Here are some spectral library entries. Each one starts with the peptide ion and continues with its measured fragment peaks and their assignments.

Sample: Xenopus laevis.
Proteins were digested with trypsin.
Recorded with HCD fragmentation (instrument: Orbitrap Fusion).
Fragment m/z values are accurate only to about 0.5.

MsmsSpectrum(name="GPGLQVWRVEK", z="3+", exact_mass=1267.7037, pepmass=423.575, mz=np.array([126.97,143.08,602.26,816.32,463.86,717.28,129.08,154.93,147.09,130.03,343.15,944.47,404.51,299.08,272.12,927.42,201.08,472.61,603.33,212.15,260.19,945.37,455.84,817.25,589.22,799.39,515.43,326.05,240.10,557.58,331.26,699.21,688.24,553.20,700.25,781.29,325.17,678.41,531.28,402.23,740.28,397.02,604.31,718.21,532.28,968.42,375.97,928.43,912.37,818.40,800.46,827.28,801.39,1114.86,1004.89,1106.81,1171.77]), I=np.array([100,95,71,69,61,57,51,49,47,41,40,39,29,28,25,24,23,23,22,22,22,22,21,21,20,20,20,19,16,16,15,15,15,15,14,14,14,14,13,13,13,13,12,12,11,10,10,10,8,7,5,5,4,2,1,1,1]), ann=["a2","","","y6","y7-H2O^2","y5","y1-H2O","b2","y1","","","y7","y10^3","","","y7-NH3","","y7^2","","b3","","y7 iso1","","y6 iso1","","y6-NH3","","","y5^3","y9^2","","","","","","","b4","","y4","","","","","y5 iso1","","","","y7-NH3 iso1","","","y6-NH3 iso1","","","","","",""])
How sure: high, 99%